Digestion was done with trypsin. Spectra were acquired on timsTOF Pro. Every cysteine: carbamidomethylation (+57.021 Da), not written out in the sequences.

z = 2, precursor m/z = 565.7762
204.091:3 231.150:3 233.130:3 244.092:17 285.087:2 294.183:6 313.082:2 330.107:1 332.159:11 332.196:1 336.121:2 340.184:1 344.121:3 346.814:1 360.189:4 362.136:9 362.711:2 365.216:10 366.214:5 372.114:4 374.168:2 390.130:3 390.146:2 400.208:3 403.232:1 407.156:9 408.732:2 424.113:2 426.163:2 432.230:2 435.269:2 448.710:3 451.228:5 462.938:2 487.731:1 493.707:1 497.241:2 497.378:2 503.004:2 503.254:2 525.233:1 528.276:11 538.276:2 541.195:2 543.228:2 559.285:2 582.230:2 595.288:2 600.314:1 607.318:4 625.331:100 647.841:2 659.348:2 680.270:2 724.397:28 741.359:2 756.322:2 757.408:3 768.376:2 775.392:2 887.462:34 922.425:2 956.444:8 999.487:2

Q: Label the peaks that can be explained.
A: 294.183 -> y2; 365.216 -> y3; 528.276 -> y4; 625.331 -> y5; 724.397 -> y6; 362.711 -> y6++; 887.462 -> y7; 244.092 -> b2; 407.156 -> b3; 390.130 -> b3-NH3; 332.159 -> int(PYA); 360.189 -> int(YVP)

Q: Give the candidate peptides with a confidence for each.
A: DQYVPYAFK (prob. 99%)